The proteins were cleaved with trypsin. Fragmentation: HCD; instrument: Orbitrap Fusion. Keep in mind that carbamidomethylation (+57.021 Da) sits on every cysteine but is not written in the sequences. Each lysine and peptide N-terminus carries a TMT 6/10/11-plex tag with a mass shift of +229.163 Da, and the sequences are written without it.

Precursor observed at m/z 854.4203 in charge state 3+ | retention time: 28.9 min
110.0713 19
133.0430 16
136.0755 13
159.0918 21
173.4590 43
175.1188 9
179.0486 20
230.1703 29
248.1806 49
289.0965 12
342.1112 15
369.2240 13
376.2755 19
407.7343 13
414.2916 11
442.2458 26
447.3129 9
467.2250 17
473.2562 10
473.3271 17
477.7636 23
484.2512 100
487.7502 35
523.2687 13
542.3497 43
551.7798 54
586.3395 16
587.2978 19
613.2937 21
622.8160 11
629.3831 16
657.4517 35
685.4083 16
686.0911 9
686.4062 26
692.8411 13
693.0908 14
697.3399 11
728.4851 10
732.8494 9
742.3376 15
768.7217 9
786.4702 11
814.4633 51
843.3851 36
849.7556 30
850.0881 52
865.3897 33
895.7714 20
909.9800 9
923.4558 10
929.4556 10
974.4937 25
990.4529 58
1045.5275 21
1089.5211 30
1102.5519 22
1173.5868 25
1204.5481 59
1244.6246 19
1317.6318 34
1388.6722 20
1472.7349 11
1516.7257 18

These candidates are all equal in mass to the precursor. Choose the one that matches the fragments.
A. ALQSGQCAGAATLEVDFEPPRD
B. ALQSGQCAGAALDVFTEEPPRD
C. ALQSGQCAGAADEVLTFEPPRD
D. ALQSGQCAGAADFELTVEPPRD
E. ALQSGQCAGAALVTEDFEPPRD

B, sequence ALQSGQCAGAALDVFTEEPPRD.

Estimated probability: 0.99
What each peak is:
| m/z | ion |
|---|---|
| 484.2512 | y4+ |
| 1204.5481 | y10+ |
| 990.4529 | y8+ |
| 814.4633 | b6+ |
| 542.3497 | b3+ |
| 843.3851 | y7+ |
| 1317.6318 | y11+ |
| 865.3897 | y16-H2O++ |
| 1089.5211 | y9+ |
| 230.1703 | intact tag |
| 686.4062 | b5+ |
| 974.4937 | b7+ |
| 1173.5868 | b10+ |
| 1102.5519 | b9+ |
| 1045.5275 | b8+ |
| 613.2937 | y5+ |
| 1388.6722 | y12+ |
| 1244.6246 | b11+ |
| 1516.7257 | y14+ |
| 467.2250 | y4-NH3+ |
| 629.3831 | b4+ |
| 133.0430 | imm C(cam) |
| 742.3376 | y6+ |
| 289.0965 | internal QC |
| 414.2916 | b2+ |
| 786.4702 | a6+ |
| 1472.7349 | b13+ |